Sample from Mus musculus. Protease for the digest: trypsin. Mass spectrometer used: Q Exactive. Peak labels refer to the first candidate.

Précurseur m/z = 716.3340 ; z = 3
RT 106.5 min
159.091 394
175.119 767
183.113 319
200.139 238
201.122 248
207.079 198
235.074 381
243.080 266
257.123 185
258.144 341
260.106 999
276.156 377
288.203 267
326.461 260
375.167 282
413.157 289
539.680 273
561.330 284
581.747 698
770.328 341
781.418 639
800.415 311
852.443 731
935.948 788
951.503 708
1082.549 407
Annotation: 276.156 y2 +EK, 561.330 y5 +TAI, 781.418 y7 +GY, 852.443 y8 +A, 951.503 y9 +V, 1082.549 y10 +M, 260.106 b2 +MQ, 258.144 y2-H2O, 935.948 y16-NH3^2, 243.080 b2-NH3, 257.123 int. QQ
Proposed sequence: MQQYTEHFMVAGYTAIEK
Estimated probability: 90%
Calculated mass: 2145.9863 Da; Mass error: -2.9 ppm; Share of listed intensity explained: 52%; Bond coverage: 7 of 17; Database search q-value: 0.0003; Source protein: Ephrin type-A receptor 2 (Epha2, Q03145); Observed mass: 2145.980 Da; Residues whose order the peaks leave open: M1-Q2, Q3-F8, G12-Y13, T14-I16, E17-K18